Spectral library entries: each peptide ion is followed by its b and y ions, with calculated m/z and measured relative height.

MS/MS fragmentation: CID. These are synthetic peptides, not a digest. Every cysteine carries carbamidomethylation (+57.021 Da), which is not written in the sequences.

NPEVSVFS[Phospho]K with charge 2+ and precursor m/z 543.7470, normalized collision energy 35
212.103   13 b(2), 280.628   2 y(4) 2+, 314.111   4 y(2), 324.144   9 y(5) 2+, 341.146   15 b(3), 373.678   5 y(6) 2+, 438.199   66 y(7) 2+, 440.214   21 b(4), 461.180   12 y(3), 486.726   100 y(8) 2+,
527.246   18 b(5), 560.248   5 y(4), 626.314   2 b(6), 647.280   32 y(5), 746.348   18 y(6), 773.383   4 b(7), 875.391   6 y(7), 940.381   3 b(8)

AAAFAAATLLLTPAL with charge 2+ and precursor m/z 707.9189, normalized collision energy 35
300.192   56 y(3), 361.187   2 b(4), 401.239   83 y(4), 432.224   6 b(5), 503.261   12 b(6), 514.324   58 y(5), 574.298   25 b(7), 627.408   38 y(6), 675.346   12 b(8), 740.492   12 y(7),
788.430   21 b(9), 841.539   21 y(8), 901.514   25 b(10), 912.576   12 y(9), 983.614   4 y(10), 1014.598   83 b(11), 1054.651   6 y(11), 1115.646   100 b(12), 1201.719   6 y(12), 1283.736   8 b(14)

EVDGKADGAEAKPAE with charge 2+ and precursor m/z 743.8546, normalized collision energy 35
219.098   1 y(2), 316.150   71 y(3), 344.145   1 b(3), 444.245   15 y(4), 486.717   3 b(10) 2+, 515.282   41 y(5), 529.262   5 b(5), 543.775   2 y(11) 2+, 572.286   70 y(12) 2+, 586.283   3 b(12) 2+,
600.299   11 b(6), 629.799   50 y(13) 2+, 634.810   4 b(13) 2+, 644.325   12 y(6), 670.328   15 b(14) 2+, 679.333   21 y(14) 2+, 715.362   30 y(7), 772.384   38 y(8), 843.384   8 b(9), 887.411   22 y(9),
958.448   51 y(10), 972.427   27 b(10), 1043.464   21 b(11), 1086.543   2 y(11), 1143.564   6 y(12), 1171.559   100 b(12), 1258.591   6 y(13)

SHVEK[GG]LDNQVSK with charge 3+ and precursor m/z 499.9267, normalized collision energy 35
147.113   1 y(1), 225.098   19 b(2), 234.145   11 y(2), 324.167   9 b(3), 333.213   6 y(3), 348.177   5 b(5) 2+, 402.217   2 y(7) 2+, 404.719   15 b(6) 2+, 453.209   18 b(4), 462.233   100 b(7) 2+,
519.254   3 b(8) 2+, 523.285   8 y(8) 2+, 575.315   31 y(5), 583.283   5 b(9) 2+, 587.807   6 y(9) 2+, 632.818   12 b(10) 2+, 637.341   36 y(10) 2+, 676.334   9 b(11) 2+, 690.342   34 y(6), 695.347   4 b(5),
803.426   7 y(7), 808.431   2 b(6), 923.458   1 b(7)

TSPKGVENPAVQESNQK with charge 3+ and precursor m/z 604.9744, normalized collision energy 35
189.087   3 b(2), 275.171   2 y(2), 367.177   6 y(6) 2+, 389.214   9 y(3), 407.209   4 b(8) 2+, 416.712   9 y(7) 2+, 455.735   2 b(9) 2+, 476.246   13 y(4), 491.254   9 b(10) 2+, 500.757   70 y(9) 2+,
540.788   23 b(11) 2+, 557.778   2 y(10) 2+, 570.325   2 b(6), 669.338   6 b(13) 2+, 699.367   1 b(7), 712.854   8 b(14) 2+, 733.348   25 y(6), 764.392   2 y(14) 2+, 769.876   6 b(15) 2+, 813.410   100 b(8),
832.416   7 y(7), 833.905   8 b(16) 2+, 903.453   2 y(8), 981.500   4 b(10), 1000.506   5 y(9), 1080.568   2 b(11)

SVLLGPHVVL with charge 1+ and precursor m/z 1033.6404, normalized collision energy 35
467.298   2 y(4), 564.350   9 y(5), 621.372   13 y(6), 704.409   22 b(7), 734.456   13 y(7), 803.477   97 b(8), 847.540   13 y(8), 902.546   100 b(9)

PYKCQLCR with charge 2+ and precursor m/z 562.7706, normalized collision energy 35
175.119   6 y(1), 261.123   19 b(2), 275.128   2 b(4) 2+, 335.150   10 y(2), 368.665   2 y(5) 2+, 389.218   12 b(3), 395.699   1 b(6) 2+, 432.713   61 y(6) 2+, 448.234   13 y(3), 475.715   2 b(7) 2+,
514.244   39 y(7) 2+, 549.249   12 b(4), 576.292   18 y(4), 677.308   4 b(5), 736.323   100 y(5), 790.392   6 b(6), 864.418   53 y(6), 950.422   7 b(7), 1027.481   8 y(7)

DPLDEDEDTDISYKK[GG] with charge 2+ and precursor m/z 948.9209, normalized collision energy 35
326.171   5 b(3), 389.251   12 y(2), 441.198   7 b(4), 552.314   11 y(3), 570.241   10 b(5), 639.346   43 y(4), 685.268   8 b(6), 728.826   2 y(11) 2+, 752.430   17 y(5), 786.339   7 y(12) 2+,
814.310   11 b(7), 842.881   9 y(13) 2+, 867.457   10 y(6), 891.407   100 y(14) 2+, 929.337   9 b(8), 968.505   14 y(7), 1030.385   9 b(9), 1083.532   14 y(8), 1145.412   13 b(10), 1212.574   12 y(9),
1258.496   20 b(11), 1327.601   15 y(10), 1345.528   4 b(12), 1456.644   10 y(11), 1508.591   3 b(13), 1571.671   14 y(12), 1636.686   2 b(14), 1684.755   1 y(13)

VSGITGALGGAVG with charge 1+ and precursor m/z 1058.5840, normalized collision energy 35
473.272   1 y(6), 586.320   2 b(7), 601.330   2 y(8), 699.404   7 b(8), 702.378   4 y(9), 756.425   5 b(9), 813.446   7 b(10), 872.484   2 y(11), 884.484   55 b(11), 983.552   100 b(12)

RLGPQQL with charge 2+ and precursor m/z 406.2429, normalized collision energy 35
132.102   20 y(1), 212.637   3 b(4) 2+, 260.160   23 y(2), 270.192   17 b(2), 276.666   13 b(5) 2+, 327.214   19 b(3), 340.696   100 b(6) 2+, 388.219   46 y(3), 424.267   9 b(4), 485.272   6 y(4),
542.293   26 y(5), 552.325   53 b(5), 655.377   4 y(6), 680.384   57 b(6)

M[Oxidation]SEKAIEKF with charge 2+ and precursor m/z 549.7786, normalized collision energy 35
166.086   6 y(1), 235.075   8 b(2), 282.128   3 b(5) 2+, 294.181   23 y(2), 364.117   17 b(3), 403.192   5 b(7) 2+, 423.224   14 y(3), 432.745   3 y(7) 2+, 467.239   56 b(8) 2+, 476.261   44 y(8) 2+,
492.212   10 b(4), 536.308   13 y(4), 563.249   5 b(5), 607.345   12 y(5), 676.333   40 b(6), 735.440   19 y(6), 805.376   100 b(7), 864.483   4 y(7), 933.471   14 b(8), 951.515   4 y(8)